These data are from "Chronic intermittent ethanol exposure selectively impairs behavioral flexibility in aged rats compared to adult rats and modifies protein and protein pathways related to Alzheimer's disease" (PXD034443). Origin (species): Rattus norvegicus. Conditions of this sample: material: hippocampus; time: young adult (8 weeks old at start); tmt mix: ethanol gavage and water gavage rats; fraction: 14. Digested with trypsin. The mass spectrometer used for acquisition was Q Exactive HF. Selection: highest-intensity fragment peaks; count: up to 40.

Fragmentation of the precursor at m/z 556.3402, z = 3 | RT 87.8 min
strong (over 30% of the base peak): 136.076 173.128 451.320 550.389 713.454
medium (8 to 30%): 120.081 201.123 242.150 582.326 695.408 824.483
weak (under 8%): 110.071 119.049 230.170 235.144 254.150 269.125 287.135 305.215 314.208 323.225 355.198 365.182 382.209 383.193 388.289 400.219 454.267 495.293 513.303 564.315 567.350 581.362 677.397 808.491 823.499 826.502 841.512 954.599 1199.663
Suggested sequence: SLLQGTILQYVK[+304.2071] 99%
Chemical formula: C71[13C]7H132N16[15N]2O21 | Intensity explained: 82% | Bonds covered: 7 of 11 | Measured neutral mass: 1665.999 Da
Explained peaks: 451.320: y1+; 550.389: y2+; 713.454: y3+; 841.512: y4+; 954.599: y5+; 201.123: b2+; 314.208: b3+; 826.502: b8+; 823.499: y4-H2O+; 824.483: y4-NH3+; 582.326: b6-H2O+; 695.408: b7-H2O+; 808.491: b8-H2O+; 1199.663: b11-NH3+; 173.128: a2+; 242.150: int(LQ); 269.125: int(QGT-H2O); 287.135: int(QGT); 400.219: int(LQGT); 136.076: imm Y; 305.215: cleaved tag